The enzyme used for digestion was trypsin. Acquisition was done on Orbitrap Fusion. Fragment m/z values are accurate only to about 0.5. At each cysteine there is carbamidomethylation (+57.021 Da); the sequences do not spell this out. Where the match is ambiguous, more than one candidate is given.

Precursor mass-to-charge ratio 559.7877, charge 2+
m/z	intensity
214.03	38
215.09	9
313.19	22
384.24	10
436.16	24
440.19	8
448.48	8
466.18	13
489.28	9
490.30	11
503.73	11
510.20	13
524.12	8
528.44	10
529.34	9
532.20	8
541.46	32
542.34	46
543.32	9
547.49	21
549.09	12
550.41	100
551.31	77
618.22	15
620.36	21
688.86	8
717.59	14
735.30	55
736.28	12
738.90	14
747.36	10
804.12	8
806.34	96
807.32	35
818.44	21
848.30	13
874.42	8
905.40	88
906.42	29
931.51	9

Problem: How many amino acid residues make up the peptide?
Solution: A total of 11 residues.

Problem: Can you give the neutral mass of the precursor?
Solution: The calculation (m/z − 1.00728) × 2 returns 1117.561 Da.

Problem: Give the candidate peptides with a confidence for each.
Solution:
1. VNVADALDSSK (0.99)

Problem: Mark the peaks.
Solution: 436.16 (y4); 620.36 (y6); 735.30 (y7); 806.34 (y8); 905.40 (y9); 510.20 (y10++); 214.03 (b2); 313.19 (b3); 384.24 (b4); 532.20 (y5-NH3); 550.41 (p-H2O++); 736.28 (y7 iso1); 807.32 (y8 iso1); 906.42 (y9 iso1)

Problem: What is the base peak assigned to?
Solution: Identity of m/z 550.41: p-H2O++ - the whole peptide after loss of water.

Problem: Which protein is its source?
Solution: Tyrosinase copper-binding domain-containing protein (KP509_17G052600, A0A8T2SXV3), residues 359 to 369.

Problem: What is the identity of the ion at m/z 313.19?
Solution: m/z: 313.19 | Ion: b3 | Description: the first 3 residues (VNV), charge 1+

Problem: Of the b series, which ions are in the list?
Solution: b2, b3 and b4.